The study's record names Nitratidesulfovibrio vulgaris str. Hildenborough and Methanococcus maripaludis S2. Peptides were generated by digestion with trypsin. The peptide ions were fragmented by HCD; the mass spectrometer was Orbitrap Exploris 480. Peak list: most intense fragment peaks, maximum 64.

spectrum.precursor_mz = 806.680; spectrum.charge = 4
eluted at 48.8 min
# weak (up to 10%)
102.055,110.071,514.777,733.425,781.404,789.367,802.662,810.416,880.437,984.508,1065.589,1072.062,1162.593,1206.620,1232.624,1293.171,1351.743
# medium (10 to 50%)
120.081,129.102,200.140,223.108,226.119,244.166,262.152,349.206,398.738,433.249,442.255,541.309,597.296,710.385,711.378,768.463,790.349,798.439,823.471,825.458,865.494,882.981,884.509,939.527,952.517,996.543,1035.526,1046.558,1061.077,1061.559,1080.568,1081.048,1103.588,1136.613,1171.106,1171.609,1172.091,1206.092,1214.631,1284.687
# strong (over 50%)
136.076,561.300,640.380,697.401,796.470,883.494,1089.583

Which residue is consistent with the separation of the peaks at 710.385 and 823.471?
They sit 113.086 apart, and that matches leucine or isoleucine (L/I) (residue mass 113.084).

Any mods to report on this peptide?
The answer is no.

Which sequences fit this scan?
RVDVAVGVSYGENLDNALSKALELISEHPK (99%)

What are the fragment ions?
E immonium 102.06, H immonium 110.07, b2-NH3^2 120.08, y1-H2O 129.10, Y immonium 136.08, int KA 200.14, y2 244.17, b5-H2O^2 262.15, b7^2 349.21, b8^2 398.74, b9-H2O^2 433.25, b9^2 442.26, b10-H2O^2 514.78, b5 541.31, y5 597.30, b6 640.38, b7 697.40, y6 710.39, b8 796.47, y7 823.47, y15^2 825.46, b9-H2O 865.49, b17^2 880.44, y16^2 882.98, b9 883.49, y17^2 939.53, y8 952.52, y18^2 996.54, b20-H2O^2 1035.53, b10 1046.56, y19^2 1061.08, y9 1065.59, y20-H2O^2 1080.57, y20-NH3^2 1081.05, y20^2 1089.58, b11 1103.59, y10 1136.61, y21-NH3^2 1162.59, y21^2 1171.11, y21^2 iso1 1171.61, y22-NH3^2 1206.09, y22^2 1214.63, b12 1232.62, y12 1351.74

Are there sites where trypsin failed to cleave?
2 found, after R1 and K20.

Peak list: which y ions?
y2, y5, y6, y7, y8, y9, y10, y12, y15, y16, y17, y18, y19, y20, y21 and y22.

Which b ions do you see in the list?
b5, b6, b7, b8, b9, b10, b11, b12 and b17.

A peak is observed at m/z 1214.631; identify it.
Peak at m/z 1214.631, assigned y22^2: the last 22 residues (SYGENLDNALSKALELISEHPK), charge 2+.